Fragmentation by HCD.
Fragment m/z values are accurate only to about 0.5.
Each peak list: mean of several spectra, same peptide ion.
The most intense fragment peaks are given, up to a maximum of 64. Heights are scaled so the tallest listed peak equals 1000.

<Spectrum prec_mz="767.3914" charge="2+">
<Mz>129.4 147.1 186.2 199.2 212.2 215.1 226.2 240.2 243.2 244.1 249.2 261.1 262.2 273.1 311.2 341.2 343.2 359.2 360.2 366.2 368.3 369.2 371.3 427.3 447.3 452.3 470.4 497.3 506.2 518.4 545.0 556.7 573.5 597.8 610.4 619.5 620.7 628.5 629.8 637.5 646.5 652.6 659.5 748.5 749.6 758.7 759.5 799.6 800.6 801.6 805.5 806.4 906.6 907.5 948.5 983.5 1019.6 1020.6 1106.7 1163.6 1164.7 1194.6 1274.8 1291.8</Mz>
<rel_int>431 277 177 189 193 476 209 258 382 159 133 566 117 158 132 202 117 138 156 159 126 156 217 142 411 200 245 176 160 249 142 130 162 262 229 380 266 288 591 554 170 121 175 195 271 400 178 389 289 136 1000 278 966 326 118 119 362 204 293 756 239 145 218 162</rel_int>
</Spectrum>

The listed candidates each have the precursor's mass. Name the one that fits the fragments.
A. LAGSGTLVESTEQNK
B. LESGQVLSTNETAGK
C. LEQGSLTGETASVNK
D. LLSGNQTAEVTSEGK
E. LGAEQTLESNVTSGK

Option C. b and y ions matched to peaks: 5 for A, 7 for B, 17 for C, 6 for D and 5 for E.

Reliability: 0.99
Matched peaks: 147.1 [y1] | 215.1 [a2] | 243.2 [b2] | 261.1 [y2] | 343.2 [a3 or y3-NH3] | 360.2 [y3] | 371.3 [b3] | 447.3 [y4] | 497.3 [b5-H2O] | 518.4 [y5] | 610.4 [b6-H2O] | 619.5 [y6] | 628.5 [b6] | 646.5 [y13 2+] | 748.5 [y7] | 758.7 [precursor-H2O 2+] | 805.5 [y8] | 806.4 [y8 M+1] | 906.6 [y9] | 907.5 [y9 M+1] | 1019.6 [y10] | 1020.6 [y10 M+1] | 1106.7 [y11] | 1163.6 [y12] | 1164.7 [y12 M+1] | 1291.8 [y13]